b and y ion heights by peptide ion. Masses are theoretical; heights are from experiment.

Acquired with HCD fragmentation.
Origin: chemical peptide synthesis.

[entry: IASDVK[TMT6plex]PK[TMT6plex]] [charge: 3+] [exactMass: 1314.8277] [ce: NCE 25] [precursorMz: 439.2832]
# mz,int,ion
185.1284,0.190,b2
237.1679,0.030,y2 2+
272.1605,0.020,b3
376.2757,0.130,y1
387.1874,0.020,b4
415.7968,0.190,y3 2+
422.2605,0.030,b6 2+
465.3311,0.140,y4 2+
473.3285,0.420,y2
486.2558,0.010,b5
522.8445,0.110,y5 2+
566.3605,1.000,y6 2+
601.8791,0.460,y7 2+

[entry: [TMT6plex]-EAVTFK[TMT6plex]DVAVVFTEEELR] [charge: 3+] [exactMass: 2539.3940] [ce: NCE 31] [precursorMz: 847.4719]
# mz,int,ion
175.1190,0.200,y1
288.2030,0.460,y2
359.2128,0.150,b1
417.2456,0.110,y3
430.2499,0.100,b2
529.3184,0.100,b3
546.2882,0.140,y4
567.8498,0.150,b6 2+
625.3633,0.970,b7 2+
630.3660,0.050,b4
674.8975,0.320,b8 2+
710.4160,0.420,b9 2+
759.9503,0.500,b10 2+
776.3785,0.080,y6
809.4844,0.430,b11 2+
882.4907,0.070,y13 2+
883.0187,0.240,b12 2+
923.4469,0.190,y7
933.5425,0.060,b13 2+
956.0249,0.060,y14 2+
998.0638,0.140,b14 2+
1006.5487,0.140,y15 2+
1022.5153,0.200,y8
1056.0829,0.090,y16 2+
1062.5851,0.170,b15 2+
1091.6014,0.190,y17 2+
1121.5837,0.130,y9
1127.1063,0.350,b16 2+
1183.6484,0.110,b17 2+
1192.6208,1.000,y10
1291.6892,0.280,y11
1406.7162,0.070,y12
1419.8248,0.010,b9

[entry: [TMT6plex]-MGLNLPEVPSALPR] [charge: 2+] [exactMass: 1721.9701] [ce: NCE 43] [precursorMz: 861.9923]
# mz,int,ion
175.1190,0.220,y1
272.1717,0.390,y2
361.2107,0.370,b1
385.2558,0.080,y3
418.2321,0.600,b2
456.2929,0.080,y4
531.3162,0.330,b3
543.3250,0.030,y5
640.3777,0.280,y6
645.3591,1.000,b4
739.4461,0.350,y7
758.4432,0.450,b5
855.4960,0.010,b6
868.4887,0.020,y8
965.5414,0.350,y9
984.5386,0.250,b7
1078.6255,0.060,y10
1083.6069,0.080,b8
1192.6685,0.060,y11
1305.7526,0.020,y12
1362.7739,0.060,y13
1548.8657,0.020,b13

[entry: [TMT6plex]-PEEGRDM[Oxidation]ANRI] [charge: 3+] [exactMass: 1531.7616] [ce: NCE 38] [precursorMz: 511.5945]
# mz,int,ion
132.1019,0.081,y1
288.2030,0.068,y2
399.7190,0.324,b5 2+
402.2459,0.162,y3
456.2656,0.811,b2
457.2325,0.487,b6 2+
473.2831,0.487,y4
474.7376,0.365,y8 2+
530.7502,0.122,b7 2+
539.2589,0.095,y9 2+
566.2687,0.068,b8 2+
585.3082,1.000,b3
620.3185,0.406,y5
623.2902,0.189,b9 2+
642.3297,0.189,b4
735.3454,0.081,y6

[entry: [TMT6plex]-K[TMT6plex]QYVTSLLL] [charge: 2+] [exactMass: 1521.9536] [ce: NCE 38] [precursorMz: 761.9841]
# mz,int,ion
245.1860,0.060,y2
489.3128,0.210,b4 2+
539.8367,0.410,b5 2+
583.3527,1.000,b6 2+
587.4281,0.030,b1
639.8947,0.340,b7 2+
696.4368,0.080,b8 2+
715.4867,0.020,b2
878.5500,0.030,b3
977.6184,0.030,b4
1078.6661,0.020,b5
1165.6981,0.030,b6
1278.7822,0.010,b7

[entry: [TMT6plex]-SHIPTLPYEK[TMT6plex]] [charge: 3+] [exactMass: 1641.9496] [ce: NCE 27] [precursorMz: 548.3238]
# mz,int,ion
284.1762,0.020,b3 2+
332.7026,0.030,b4 2+
376.2757,0.070,y1
383.2209,1.000,y4 2+
439.7629,0.190,y5 2+
454.2611,0.110,b2
488.2949,0.010,b7 2+
505.3183,0.140,y2
538.8131,0.100,y7 2+
567.3452,0.350,b3
569.8265,0.010,b8 2+
668.3817,0.110,y3
765.4344,0.550,y4
878.5297,0.140,b6